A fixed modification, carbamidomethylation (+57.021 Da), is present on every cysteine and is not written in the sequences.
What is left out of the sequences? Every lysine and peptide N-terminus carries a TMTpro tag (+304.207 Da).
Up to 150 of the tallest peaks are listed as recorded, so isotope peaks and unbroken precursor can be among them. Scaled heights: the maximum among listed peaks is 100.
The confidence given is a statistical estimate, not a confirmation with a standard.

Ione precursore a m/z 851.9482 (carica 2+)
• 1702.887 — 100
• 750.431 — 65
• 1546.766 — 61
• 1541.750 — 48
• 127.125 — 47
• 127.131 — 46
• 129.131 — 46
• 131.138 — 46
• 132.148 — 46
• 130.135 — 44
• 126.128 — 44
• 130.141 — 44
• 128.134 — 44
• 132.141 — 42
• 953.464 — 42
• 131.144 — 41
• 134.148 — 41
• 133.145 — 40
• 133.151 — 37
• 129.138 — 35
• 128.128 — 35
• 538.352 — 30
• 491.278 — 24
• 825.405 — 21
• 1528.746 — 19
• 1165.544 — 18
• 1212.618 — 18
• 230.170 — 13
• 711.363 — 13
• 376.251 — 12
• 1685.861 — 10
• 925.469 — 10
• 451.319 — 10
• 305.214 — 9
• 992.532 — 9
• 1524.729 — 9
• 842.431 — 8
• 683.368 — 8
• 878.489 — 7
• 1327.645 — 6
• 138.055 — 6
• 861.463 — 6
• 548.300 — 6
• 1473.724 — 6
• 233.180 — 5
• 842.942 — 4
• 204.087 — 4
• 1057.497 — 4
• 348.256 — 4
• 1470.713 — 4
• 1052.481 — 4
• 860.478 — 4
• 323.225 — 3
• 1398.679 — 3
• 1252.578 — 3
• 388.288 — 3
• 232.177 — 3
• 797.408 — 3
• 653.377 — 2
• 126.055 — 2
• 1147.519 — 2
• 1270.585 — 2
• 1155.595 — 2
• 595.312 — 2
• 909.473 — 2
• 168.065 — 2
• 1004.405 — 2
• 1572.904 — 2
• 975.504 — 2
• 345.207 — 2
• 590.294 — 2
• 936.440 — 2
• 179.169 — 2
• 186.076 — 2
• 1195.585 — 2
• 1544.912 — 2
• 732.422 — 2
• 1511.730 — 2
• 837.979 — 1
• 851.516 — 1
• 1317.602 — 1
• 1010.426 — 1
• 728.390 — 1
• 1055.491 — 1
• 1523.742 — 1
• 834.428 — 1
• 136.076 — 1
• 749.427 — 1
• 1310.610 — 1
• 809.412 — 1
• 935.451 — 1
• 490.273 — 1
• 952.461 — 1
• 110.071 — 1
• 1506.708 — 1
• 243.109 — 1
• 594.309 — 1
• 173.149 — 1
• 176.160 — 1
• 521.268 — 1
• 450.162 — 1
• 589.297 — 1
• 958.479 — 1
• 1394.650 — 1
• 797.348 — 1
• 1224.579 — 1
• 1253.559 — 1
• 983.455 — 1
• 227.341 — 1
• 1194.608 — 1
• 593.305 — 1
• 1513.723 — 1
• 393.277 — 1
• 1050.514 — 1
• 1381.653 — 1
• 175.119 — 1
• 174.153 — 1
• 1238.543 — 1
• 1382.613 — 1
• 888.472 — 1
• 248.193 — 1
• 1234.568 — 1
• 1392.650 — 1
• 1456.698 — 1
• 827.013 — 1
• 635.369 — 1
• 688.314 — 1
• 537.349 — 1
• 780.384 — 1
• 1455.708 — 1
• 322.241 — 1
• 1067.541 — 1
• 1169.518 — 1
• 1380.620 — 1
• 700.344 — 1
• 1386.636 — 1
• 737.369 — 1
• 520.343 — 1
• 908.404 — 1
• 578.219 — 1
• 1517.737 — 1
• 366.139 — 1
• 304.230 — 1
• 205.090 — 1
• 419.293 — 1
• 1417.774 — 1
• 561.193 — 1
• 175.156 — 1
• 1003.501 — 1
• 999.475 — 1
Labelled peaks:
451.319: y1 +K
538.352: y2 +S
653.377: y3 +D
750.431: y4 +P
878.489: y5 +Q
992.532: y6 +N
1155.595: y7 +Y
1212.618: y8 +G
1327.645: y9 +D
376.251: b1 +A
491.278: b2 +D
548.300: b3 +G
711.363: b4 +Y
825.405: b5 +N
953.464: b6 +Q
1050.514: b7 +P
1165.544: b8 +D
1252.578: b9 +S
520.343: y2-H2O
635.369: y3-H2O
732.422: y4-H2O
860.478: y5-H2O
861.463: y5-NH3
975.504: y6-NH3
1194.608: y8-H2O
1195.585: y8-NH3
1310.610: y9-NH3
935.451: b6-H2O
936.440: b6-NH3
1234.568: b9-H2O
348.256: a1
683.368: a4
797.408: a5
925.469: a6
1224.579: a9
1702.887: precursor
243.109: internal NQ
450.162: internal DGYN
136.076: Y immonium
305.214: cleaved tag
126.128: reporter ion
127.125: reporter ion
127.131: reporter ion
128.128: reporter ion
128.134: reporter ion
129.131: reporter ion
129.138: reporter ion
130.135: reporter ion
130.141: reporter ion
131.138: reporter ion
131.144: reporter ion
132.141: reporter ion
132.148: reporter ion
133.145: reporter ion
133.151: reporter ion
134.148: reporter ion
Peptide: ADGYNQPDSK
Probability correct: 0.99
Other possibilities: none found
Mods: only the fixed ones
Monoisotopic mass: 1701.8819 Da
Cleavages seen: 9 of 9
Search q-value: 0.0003
Neutral mass: 1701.882 Da
Order not shown by the fragments: none

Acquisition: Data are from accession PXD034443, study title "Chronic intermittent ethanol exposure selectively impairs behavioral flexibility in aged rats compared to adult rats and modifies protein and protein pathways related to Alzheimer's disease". Taxonomy: Rattus norvegicus. Recorded for this sample: material: hippocampus; time: young adult (8 weeks old at start); tmt mix: ethanol gavage and water gavage rats; fraction: 18. Proteins were proteolysed with trypsin. Measurements were performed with Q Exactive HF as the instrument.